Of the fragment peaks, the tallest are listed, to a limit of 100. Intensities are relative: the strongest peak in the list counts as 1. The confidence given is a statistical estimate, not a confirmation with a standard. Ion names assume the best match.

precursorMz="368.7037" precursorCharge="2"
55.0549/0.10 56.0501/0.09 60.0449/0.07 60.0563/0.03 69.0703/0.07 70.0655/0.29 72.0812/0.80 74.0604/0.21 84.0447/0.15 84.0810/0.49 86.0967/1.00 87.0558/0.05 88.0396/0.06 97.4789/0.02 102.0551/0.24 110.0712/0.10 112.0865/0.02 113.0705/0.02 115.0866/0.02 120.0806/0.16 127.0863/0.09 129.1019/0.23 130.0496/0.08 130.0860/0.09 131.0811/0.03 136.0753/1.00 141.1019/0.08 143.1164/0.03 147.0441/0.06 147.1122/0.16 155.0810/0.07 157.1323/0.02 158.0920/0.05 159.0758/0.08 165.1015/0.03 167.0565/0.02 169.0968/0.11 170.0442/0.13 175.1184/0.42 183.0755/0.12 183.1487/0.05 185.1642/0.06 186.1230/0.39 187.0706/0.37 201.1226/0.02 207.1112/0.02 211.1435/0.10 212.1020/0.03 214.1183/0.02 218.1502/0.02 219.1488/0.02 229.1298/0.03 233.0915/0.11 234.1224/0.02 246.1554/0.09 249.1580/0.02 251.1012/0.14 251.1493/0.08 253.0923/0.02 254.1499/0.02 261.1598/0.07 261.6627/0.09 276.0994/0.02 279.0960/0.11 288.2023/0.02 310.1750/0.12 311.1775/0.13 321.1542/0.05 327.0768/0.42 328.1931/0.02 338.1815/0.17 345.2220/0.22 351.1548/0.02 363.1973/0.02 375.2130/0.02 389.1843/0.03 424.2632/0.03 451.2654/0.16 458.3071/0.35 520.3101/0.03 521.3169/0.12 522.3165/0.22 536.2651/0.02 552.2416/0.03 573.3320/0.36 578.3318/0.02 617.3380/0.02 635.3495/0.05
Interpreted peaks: y1 147.11, y2 218.15, y4 521.32, y4++ 261.16, y5 578.33, y6 635.35, b2 159.08, y1-H2O 129.10, y1-NH3 130.09, y2-NH3 201.12, b4-H2O 311.18, a1 74.06, a2 131.08, K-NH3 immonium 84.08, L/I immonium 86.10
Hits: {"TGGLW[Trp->Kynurenin]AK": "65%"}

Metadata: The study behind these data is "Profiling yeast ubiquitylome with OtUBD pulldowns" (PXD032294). Source species: Saccharomyces cerevisiae. Yeast grown in YPD to mid-log phase and lysed by cryogrinding with NEM. Lysate was native or urea-denatured, then pulled down with OtUBD or control resin and eluted with glycine pH 2.5. Proteins were MMTS-alkylated, trypsin-digested and analysed by LC-MS/MS on a Q Exactive. Conditions of this sample: material: whole cell lysate, affinity pulldown eluate; medium: YPD; time: mid-exponential phase. Protease used: trypsin. Mass spectrometer used: Q Exactive.